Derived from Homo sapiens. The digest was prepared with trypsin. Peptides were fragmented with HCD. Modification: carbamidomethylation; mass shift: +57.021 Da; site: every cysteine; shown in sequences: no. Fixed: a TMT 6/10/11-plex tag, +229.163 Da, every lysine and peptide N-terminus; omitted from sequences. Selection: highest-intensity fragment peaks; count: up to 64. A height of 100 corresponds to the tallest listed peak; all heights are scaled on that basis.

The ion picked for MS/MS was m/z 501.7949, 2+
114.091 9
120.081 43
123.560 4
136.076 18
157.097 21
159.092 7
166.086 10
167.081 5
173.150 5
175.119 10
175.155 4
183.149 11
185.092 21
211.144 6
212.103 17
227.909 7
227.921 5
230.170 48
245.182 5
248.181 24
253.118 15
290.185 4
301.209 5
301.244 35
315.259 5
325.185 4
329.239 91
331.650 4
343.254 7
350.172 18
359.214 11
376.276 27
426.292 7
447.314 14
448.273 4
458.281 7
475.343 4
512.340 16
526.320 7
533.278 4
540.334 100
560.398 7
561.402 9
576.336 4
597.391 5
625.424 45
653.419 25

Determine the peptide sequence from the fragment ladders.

The precursor is at m/z 501.7949, its charge is 2+, and its neutral mass is 1001.575 Da.

For the y series, read from the C-terminus and start from water plus a proton (19.018):
y1 166.086: +147.068 = F
y2 253.118: +87.032 = S
y3 350.172: +97.054 = P
Whole peptide (MH+) minus the last y ion: 652.41 = a gap, not read here

The b series is read from the N-terminus and starts from a proton (1.007):
b1 329.239: +328.232 = V with the terminal +229.16
b2 426.292: +97.053 = P
b3 540.334: +114.042 = N
b4 653.419: +113.085 = L/I
Remaining mass between the last b ion and MH+ - H2O: 331.15 = a gap, not read here

The spectrum is assigned to VPNLPSF, calculated mass 1001.575 Da. Caveat: nothing in these steps tells L from I.

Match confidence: 98%
Ions assigned:
imm F: 120.081
internal PS-CO: 157.097
y1: 166.086
internal PS-H2O: 167.081
internal LP-CO: 183.149
internal PS: 185.092
internal LP: 211.144
internal PN: 212.103
intact tag: 230.170
y2: 253.118
a1: 301.244
internal PNL: 325.185
b1: 329.239
y3: 350.172
b2: 426.292
a3: 512.340
b3: 540.334
a4: 625.424
b4: 653.419